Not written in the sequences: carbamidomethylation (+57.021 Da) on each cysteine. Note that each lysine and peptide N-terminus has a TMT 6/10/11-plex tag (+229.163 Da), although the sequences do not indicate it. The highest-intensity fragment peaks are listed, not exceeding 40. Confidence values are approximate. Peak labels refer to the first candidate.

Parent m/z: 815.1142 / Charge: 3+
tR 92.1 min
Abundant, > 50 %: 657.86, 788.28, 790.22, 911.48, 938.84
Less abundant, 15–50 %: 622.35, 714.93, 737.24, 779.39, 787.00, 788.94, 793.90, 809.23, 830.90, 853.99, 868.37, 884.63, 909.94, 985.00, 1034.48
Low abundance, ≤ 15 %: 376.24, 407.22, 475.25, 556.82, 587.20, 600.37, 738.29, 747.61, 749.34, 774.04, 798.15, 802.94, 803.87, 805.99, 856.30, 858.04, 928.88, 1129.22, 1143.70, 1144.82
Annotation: {"376.24": "y1", "407.22": "b3²⁺", "475.25": "y2", "587.20": "b1", "600.37": "b6²⁺", "622.35": "y3", "657.86": "b7²⁺", "714.93": "b8²⁺", "737.24": "y4", "738.29": "y4+i", "779.39": "b9-H2O²⁺", "788.28": "b9²⁺", "809.23": "parent-H2O³⁺", "853.99": "b10²⁺", "868.37": "y5", "911.48": "b11²⁺", "928.88": "y13²⁺", "985.00": "b12²⁺", "1034.48": "b13²⁺"}
Best hit: KPELWSDNFMDFVK
Match probability: 99%
PTMs: only the fixed ones | Chemical formula: C106[13C]12H178N21[15N]3O29S | Monoisotopic mass: 2442.3226 Da | Precursor error: -0.7 ppm | Bonds covered: 10 of 13 | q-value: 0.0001 | Species: Mus musculus | Neutral mass: 2442.321 Da | Order taken from the database: P2-E3, L4-S6

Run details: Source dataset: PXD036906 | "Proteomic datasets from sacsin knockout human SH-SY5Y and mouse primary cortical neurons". The sample is from Mus musculus. Proteolytic enzyme: trypsin. Peptide fragmentation: CID. MS2 resolution: low (0.5 m/z tolerance).